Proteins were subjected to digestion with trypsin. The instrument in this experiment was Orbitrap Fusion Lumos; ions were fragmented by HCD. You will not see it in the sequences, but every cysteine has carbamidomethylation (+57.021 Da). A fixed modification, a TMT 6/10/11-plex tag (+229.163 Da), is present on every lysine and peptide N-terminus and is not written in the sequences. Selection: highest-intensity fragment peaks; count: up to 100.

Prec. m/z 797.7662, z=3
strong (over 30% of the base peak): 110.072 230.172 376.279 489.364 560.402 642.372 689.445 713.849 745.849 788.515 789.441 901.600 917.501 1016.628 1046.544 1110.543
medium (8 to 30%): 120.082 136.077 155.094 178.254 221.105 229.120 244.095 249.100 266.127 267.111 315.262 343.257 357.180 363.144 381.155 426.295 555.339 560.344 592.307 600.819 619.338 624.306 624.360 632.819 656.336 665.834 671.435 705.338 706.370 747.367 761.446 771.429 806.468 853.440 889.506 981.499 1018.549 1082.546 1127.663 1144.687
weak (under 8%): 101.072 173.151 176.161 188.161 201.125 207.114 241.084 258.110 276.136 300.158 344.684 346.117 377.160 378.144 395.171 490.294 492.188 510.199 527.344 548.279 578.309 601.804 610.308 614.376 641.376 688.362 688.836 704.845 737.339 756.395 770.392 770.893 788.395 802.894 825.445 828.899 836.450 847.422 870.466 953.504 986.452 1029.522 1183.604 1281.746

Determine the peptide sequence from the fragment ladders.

The precursor appears at m/z 797.7662 with charge 3+; its neutral mass is 2390.277 Da.

With water plus a proton (19.018) as the starting point, the y ladder from the C-terminus reads:
y1 376.279: +357.261 = K(+229.16)
y2 489.364: +113.085 = L/I
y3 560.402: +71.038 = A
y4 689.445: +129.043 = E
y5 788.515: +99.070 = V
y6 901.600: +113.085 = L/I
y7 1016.628: +115.028 = D
y8 1144.687: +128.059 = Q
y9 1281.746: +137.059 = H
From the last y ion to the whole peptide (MH+): 1109.54 = residues not identified by this step

b series, read from the N-terminus, beginning at a proton (1.007):
b1 343.257: +342.250 = L/I with the terminal +229.16
b2 490.294: +147.037 = M(+15.99)
b3 619.338: +129.044 = E
b4 706.370: +87.032 = S
b5 853.440: +147.070 = F
b6 981.499: +128.059 = Q
b7 1110.543: +129.044 = E

LM(ox)ESFQEHQDIVEAIK matches; calculated mass 2390.256 Da. Caveat: nothing in these steps tells L from I.

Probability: 99%
Peak labels: y1 at 376.279 | y2 at 489.364 | y3 at 560.402 | y4 at 689.445 | y5 at 788.515 | y6 at 901.600 | y7 at 1016.628 | y8 at 1144.687 | y9 at 1281.746 | y9^2 at 641.376 | b1 at 343.257 | b2 at 490.294 | b3 at 619.338 | b4 at 706.370 | b5 at 853.440 | b6 at 981.499 | b7 at 1110.543 | b8^2 at 624.306 | b10^2 at 745.849 | y4-H2O at 671.435 | y8-NH3 at 1127.663 | b2-CH4SO at 426.295 | b3-CH4SO at 555.339 | b4-CH4SO at 642.372 | b4-H2O at 688.362 | b5-CH4SO at 789.441 | b6-CH4SO at 917.501 | b7-CH4SO at 1046.544 | b8-CH4SO at 1183.604 | b10-NH3^2 at 737.339 | a1 at 315.262 | a5 at 825.445 | a6 at 953.504 | a7 at 1082.546 | internal DI-CO at 201.125 | internal DI at 229.120 | internal QD at 244.095 | internal EH-H2O at 249.100 | internal QE at 258.110 | internal HQ at 266.127 | internal EH at 267.111 | internal FQ at 276.136 | internal VEA at 300.158 | internal QDI at 357.180 | internal QEH-H2O at 377.160 | internal HQD at 381.155 | internal QEH at 395.171 | internal EHQD at 510.199 | immonium Q at 101.072 | immonium H at 110.072 | immonium F at 120.082 | whole tag at 230.172